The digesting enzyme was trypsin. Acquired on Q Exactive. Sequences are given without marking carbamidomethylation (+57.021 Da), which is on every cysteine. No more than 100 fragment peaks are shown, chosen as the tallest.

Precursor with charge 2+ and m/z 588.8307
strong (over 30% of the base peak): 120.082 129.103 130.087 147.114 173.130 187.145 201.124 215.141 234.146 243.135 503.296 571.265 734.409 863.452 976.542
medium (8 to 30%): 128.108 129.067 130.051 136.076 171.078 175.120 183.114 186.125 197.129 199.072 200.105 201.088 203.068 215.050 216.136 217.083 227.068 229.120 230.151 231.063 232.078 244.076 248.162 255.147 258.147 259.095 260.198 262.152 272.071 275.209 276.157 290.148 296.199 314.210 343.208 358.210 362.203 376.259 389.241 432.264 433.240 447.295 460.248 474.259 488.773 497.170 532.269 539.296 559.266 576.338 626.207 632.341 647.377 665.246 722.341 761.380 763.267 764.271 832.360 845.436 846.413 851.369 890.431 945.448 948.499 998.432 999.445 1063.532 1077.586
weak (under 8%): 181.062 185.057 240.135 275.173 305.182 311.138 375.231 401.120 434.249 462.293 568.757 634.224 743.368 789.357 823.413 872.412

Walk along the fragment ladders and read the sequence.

Precursor m/z 588.8307 at 2+ works out to 1175.647 Da neutral mass.

y series from the C-terminal end, starting value H2O + H+ (19.018):
y1 147.114: +128.096 = K
y2 275.209: +128.095 = K
y3 376.259: +101.050 = T
y4 447.295: +71.036 = A
y5 576.338: +129.043 = E
y6 647.377: +71.039 = A
y7 734.409: +87.032 = S
y8 863.452: +129.043 = E
y9 976.542: +113.090 = L/I
y10 1077.586: +101.044 = T
Step from the last y ion to MH+: 99.07 = V

b series, read from the N-terminus, starting from a proton (1.007):
b2 201.124: +200.117 = a gap that may be L/I + S, or T + V (this step gives no order)
b3 314.210: +113.086 = L/I

Result: VTIESAEATKK, 1175.640 Da (calculated). Caveat: nothing in these steps tells L from I.

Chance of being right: 0.99
Interpreted peaks:
147.114: y1
275.209: y2
376.259: y3
447.295: y4
576.338: y5
647.377: y6
734.409: y7
863.452: y8
976.542: y9
488.773: y9^2
1077.586: y10
539.296: y10^2
201.124: b2
314.210: b3
129.103: y1-H2O
130.087: y1-NH3
845.436: y8-H2O
183.114: b2-H2O
296.199: b3-H2O
173.130: a2